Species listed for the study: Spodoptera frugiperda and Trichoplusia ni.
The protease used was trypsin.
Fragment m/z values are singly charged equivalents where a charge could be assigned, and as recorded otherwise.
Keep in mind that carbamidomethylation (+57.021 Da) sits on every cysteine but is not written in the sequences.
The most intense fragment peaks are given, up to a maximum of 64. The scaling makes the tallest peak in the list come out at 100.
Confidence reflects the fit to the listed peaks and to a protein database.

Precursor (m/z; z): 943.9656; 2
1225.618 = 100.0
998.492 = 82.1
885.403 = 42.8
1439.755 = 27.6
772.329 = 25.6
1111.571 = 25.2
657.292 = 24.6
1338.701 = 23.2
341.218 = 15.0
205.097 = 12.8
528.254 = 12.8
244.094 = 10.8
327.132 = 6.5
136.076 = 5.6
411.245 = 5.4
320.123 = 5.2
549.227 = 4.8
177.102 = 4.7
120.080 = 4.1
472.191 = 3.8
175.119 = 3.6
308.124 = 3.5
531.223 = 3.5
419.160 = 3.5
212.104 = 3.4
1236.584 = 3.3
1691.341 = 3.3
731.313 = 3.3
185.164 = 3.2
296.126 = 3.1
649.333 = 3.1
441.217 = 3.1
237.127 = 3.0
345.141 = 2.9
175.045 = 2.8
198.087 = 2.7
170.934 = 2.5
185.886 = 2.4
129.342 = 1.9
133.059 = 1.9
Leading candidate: GFDQTINIILDESHER
Certainty: high, 99%
Modifications: none
Formula: C81H127N23O29
Calculated monoisotopic mass: 1885.9170 Da
Error: -0.2 ppm
Bond coverage: 13 of 15
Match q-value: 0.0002
Assignments:
120.080: imm F
175.119: y(1)
177.102: a(2)
205.097: b(2)
244.094: DQ internal
320.123: b(3)
327.132: DQT-18 internal
341.218: INI internal
345.141: DQT internal
441.217: y(3)
528.254: y(4)
531.223: b(5)-18
549.227: b(5)
657.292: y(5)
772.329: y(6)
885.403: y(7)
998.492: y(8)
1111.571: y(9)
1225.618: y(10)
1338.701: y(11)
1439.755: y(12)